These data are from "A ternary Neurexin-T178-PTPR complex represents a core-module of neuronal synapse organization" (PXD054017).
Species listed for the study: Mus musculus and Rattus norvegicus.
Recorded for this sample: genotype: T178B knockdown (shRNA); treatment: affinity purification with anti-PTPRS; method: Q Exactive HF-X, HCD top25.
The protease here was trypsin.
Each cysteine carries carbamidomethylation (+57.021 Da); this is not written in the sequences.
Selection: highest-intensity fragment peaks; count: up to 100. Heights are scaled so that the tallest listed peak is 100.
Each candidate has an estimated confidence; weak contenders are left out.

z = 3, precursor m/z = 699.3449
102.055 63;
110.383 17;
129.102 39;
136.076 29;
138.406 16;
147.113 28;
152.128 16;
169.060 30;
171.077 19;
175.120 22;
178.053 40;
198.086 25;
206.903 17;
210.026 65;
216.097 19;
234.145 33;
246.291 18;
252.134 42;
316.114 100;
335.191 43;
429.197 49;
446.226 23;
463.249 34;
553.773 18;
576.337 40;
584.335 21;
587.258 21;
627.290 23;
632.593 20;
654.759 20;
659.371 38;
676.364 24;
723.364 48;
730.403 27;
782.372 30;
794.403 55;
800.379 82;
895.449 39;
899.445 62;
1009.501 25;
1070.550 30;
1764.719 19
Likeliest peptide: [Formyl]-SAELNKEVSTNTAM[Oxidation]IQTSK, good, 90%
Modifications: formylation on the N-terminus and oxidation on M14
Theoretical neutral mass: 2095.0103 Da
Mass error: +1.2 ppm
Explained intensity: 65%
Backbone bonds with an ion: 13 of 18
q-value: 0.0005
Precursor neutral mass: 2095.013 Da
Order taken from the database: S1-E3, N5-E7, S9-T10
Marked peaks: 316.114: b3, 800.379: b7, 102.055: Imm-E, 899.445: b8, 794.403: y7, 429.197: b4, 723.364: y6, 335.191: y3, 576.337: y5, 895.449: y8, 129.102: y1-H2O, 659.371: y6-CH4SO, 463.249: y4, 234.145: y2, 782.372: b7-H2O, 169.060: b2-H2O, 147.113: y1, 730.403: y7-CH4SO, 1009.501: y9, 198.086: int TN-H2O, 446.226: y4-NH3, 216.097: int TN